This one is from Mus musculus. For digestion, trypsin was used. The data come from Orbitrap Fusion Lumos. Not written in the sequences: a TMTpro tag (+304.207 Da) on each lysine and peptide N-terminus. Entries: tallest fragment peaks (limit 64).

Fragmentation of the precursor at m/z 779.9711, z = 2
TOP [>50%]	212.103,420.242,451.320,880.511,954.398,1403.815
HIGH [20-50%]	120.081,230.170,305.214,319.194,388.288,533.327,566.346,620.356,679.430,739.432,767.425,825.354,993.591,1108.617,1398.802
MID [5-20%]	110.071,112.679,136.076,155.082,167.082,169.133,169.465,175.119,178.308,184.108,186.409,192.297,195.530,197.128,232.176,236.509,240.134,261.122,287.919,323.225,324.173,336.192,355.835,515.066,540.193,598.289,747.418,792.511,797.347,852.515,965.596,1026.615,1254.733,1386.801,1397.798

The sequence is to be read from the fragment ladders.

The neutral mass of the precursor (m/z 779.9711, 2+) is 1557.928 Da.

Stepping through the y ions from the C-terminus, beginning from water plus a proton (19.018):
y1 451.320: +432.302 = K(+304.21)
y2 566.346: +115.026 = D
y3 679.430: +113.084 = L/I
y4 792.511: +113.081 = L/I
y6 1026.615: +234.104 = a gap (could be A + Y, or F + S, or H + P, in either order)
MH+ minus the last y ion: 532.32 = a gap (could be D + L/I, or E + V, or M + P, after taking off the terminal +304.21, in either order)

b ladder (N-terminus first), start = proton (1.007):
b1 420.242: +419.235 = D with the terminal +304.21
b2 533.327: +113.085 = L/I
b3 620.356: +87.029 = S
b4 767.425: +147.069 = F
b5 880.511: +113.086 = L/I
b6 993.591: +113.080 = L/I
b7 1108.617: +115.026 = D
Delta (MH+ - H2O - last b): 432.31 = K(+304.21)

The peptide in the match is DLSFLLDK, at 1557.926 Da by calculation. The ladders do not distinguish L from I.

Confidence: 99%
Peak identities: {"451.320": "y1", "420.242": "b1", "880.511": "b5", "305.214": "intact tag", "767.425": "b4", "993.591": "b6", "679.430": "y3", "1108.617": "b7", "620.356": "b3", "566.346": "y2", "120.081": "imm(F)", "533.327": "b2", "739.432": "a4", "1026.615": "y6", "852.515": "a5", "792.511": "y4", "965.596": "a6"}